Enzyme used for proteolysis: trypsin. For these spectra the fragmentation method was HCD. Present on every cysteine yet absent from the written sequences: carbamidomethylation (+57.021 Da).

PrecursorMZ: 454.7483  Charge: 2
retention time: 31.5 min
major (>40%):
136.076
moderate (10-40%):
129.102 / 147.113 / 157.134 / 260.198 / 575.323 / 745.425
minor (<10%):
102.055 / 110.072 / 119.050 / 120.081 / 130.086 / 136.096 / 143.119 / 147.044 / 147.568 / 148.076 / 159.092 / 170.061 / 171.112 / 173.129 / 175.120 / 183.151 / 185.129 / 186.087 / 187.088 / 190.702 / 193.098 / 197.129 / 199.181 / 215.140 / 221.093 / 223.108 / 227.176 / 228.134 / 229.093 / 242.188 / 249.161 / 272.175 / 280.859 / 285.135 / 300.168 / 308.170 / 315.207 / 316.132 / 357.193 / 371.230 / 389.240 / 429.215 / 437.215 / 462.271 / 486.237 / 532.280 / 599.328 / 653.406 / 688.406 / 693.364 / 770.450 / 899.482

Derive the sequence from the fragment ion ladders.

Precursor record: m/z 454.7483 | charge 2+ | neutral mass 907.482 Da.

y series, read from the C-terminus, starting from water plus a proton (19.018):
y1 147.113: +128.095 = K
y2 260.198: +113.085 = L/I
y3 389.240: +129.042 = E
y4 575.323: +186.083 = W
y5 688.406: +113.083 = L/I
y6 745.425: +57.019 = G
The gap from the last y ion to the whole peptide (MH+) is 163.06, which corresponds to Y

Answer: the peptide is YGLWEIK, with calculated mass 907.480 Da. The ladders do not distinguish L from I.

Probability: 0.99
Fragment matches:
y1 +K: 147.113
y2 +I: 260.198
y3 +E: 389.240
y4 +W: 575.323
y5 +L: 688.406
y6 +G: 745.425
b2 +YG: 221.093
y1-H2O: 129.102
y1-NH3: 130.086
y2-H2O: 242.188
y3-H2O: 371.230
a2: 193.098
internal GL-CO: 143.119
internal GL: 171.112
internal WE: 316.132
internal GLW: 357.193
internal LWE: 429.215
internal GLWE: 486.237
immonium E: 102.055
immonium Y: 136.076
immonium W: 159.092